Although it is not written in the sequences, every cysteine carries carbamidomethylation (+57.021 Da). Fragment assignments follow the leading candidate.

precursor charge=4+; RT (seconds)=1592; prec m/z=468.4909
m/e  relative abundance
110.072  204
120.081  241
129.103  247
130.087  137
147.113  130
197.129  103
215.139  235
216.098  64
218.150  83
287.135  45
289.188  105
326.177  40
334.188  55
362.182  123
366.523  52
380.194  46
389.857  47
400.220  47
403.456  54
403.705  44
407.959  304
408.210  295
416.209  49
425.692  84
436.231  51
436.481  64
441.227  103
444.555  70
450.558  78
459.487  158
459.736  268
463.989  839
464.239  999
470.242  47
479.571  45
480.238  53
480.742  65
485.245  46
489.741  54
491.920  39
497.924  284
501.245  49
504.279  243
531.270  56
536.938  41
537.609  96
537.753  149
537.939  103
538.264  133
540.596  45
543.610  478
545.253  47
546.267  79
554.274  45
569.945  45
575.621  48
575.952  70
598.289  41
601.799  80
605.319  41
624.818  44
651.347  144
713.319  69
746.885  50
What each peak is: imm H = 110.072 | imm F = 120.081 | y1-18 = 129.103 | y1-17 = 130.087 | y1 = 147.113 | a2 = 215.139 | internal SQ = 216.098 | y2 = 218.150 | internal SQA = 287.135 | y3 = 289.188 | y6^2 = 326.177 | b3-18 = 362.182 | b3 = 380.194 | y4-17 = 400.220 | y14^4 = 407.959 | y14^4 13C = 408.210 | b7-18^2 = 416.209 | y15^4 = 436.231 | y15^4 13C = 436.481 | precursor-18^4 = 463.989 | precursor-17^4 = 464.239 | b8-18^2 = 480.238 | y13^3 = 497.924 | y5 = 504.279 | b9-18^2 = 537.753 | y14^3 = 543.610 | b15^3 = 575.621 | b15^3 13C = 575.952 | b10-18^2 = 601.799 | b5-18 = 605.319 | y11^2 = 624.818 | y6 = 651.347
Candidate: ELHSRPEQDKFSQAAK - almost certain, 99%
PTMs: none; Chemical formula: C80H127N25O27; Theoretical neutral mass: 1869.9333 Da; Protein: Dynactin subunit 2 (DCTN2, Q13561); Position in protein: 208-223; Protein's organism: Homo sapiens; Neutral mass: 1869.934 Da; Order not fixed by the main ion series: S4-R5, P6-K10, S12-Q13

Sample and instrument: Organism(s): Homo sapiens. MS/MS fragmentation: HCD.